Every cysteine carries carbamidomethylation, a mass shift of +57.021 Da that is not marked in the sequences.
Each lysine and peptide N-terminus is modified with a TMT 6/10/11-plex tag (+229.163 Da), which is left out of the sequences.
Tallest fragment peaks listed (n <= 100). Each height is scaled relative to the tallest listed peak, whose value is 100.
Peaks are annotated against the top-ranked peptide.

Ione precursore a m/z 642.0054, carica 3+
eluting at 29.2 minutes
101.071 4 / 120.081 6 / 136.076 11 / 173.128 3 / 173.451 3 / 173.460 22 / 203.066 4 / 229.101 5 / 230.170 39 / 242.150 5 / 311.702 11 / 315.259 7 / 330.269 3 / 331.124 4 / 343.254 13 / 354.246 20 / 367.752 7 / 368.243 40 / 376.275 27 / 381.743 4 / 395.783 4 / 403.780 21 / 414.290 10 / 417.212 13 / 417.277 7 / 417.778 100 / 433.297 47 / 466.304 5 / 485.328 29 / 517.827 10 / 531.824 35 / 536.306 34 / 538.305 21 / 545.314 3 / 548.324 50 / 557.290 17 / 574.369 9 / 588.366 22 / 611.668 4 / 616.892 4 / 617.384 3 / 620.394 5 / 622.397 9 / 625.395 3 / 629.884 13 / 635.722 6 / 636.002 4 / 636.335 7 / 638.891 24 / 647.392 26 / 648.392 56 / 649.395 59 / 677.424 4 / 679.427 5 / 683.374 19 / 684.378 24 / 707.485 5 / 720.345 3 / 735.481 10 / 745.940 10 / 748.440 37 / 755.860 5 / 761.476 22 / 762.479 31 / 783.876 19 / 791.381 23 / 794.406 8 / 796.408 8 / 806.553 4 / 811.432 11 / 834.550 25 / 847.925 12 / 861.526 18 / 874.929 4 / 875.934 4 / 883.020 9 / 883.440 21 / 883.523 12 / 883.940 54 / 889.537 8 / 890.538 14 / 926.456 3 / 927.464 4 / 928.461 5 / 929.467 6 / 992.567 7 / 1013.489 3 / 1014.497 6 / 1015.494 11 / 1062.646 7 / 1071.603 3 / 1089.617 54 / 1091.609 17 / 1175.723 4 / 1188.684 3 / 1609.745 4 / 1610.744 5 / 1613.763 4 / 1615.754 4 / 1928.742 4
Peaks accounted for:
376.28: y1 +K
536.31: y2 +C
683.37: y3 +F
811.43: y4 +Q
720.35: y9(2+)
755.86: y10(2+) +A
791.38: y11(2+) +A
343.25: b1 +I
414.29: b2 +A
485.33: b3 +A
648.39: b4 +Y
761.48: b5 +L
889.54: b6 +Q
794.41: y4-NH3
315.26: a1
620.39: a4
636.00: parent-H2O(3+)
636.34: parent-NH3(3+)
101.07: imm Q
120.08: imm F
136.08: imm Y
230.17: cleaved tag
Top candidate: IAAYLQSDQFCK with a sodium ion in place of a proton (+21.982 Da) (unlocalised)
Reliability: highly likely, 90%
Protein: Glutathione S-transferase Mu 3 (GSTM3, P21266); Location: 198-209; Protein's organism: Homo sapiens; Measured neutral mass: 1922.994 Da

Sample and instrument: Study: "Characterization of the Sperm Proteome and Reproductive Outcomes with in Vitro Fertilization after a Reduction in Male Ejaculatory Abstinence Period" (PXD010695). Sample origin: Homo sapiens. enzyme=trypsin. The instrument was Orbitrap Fusion, and the fragmentation method was HCD.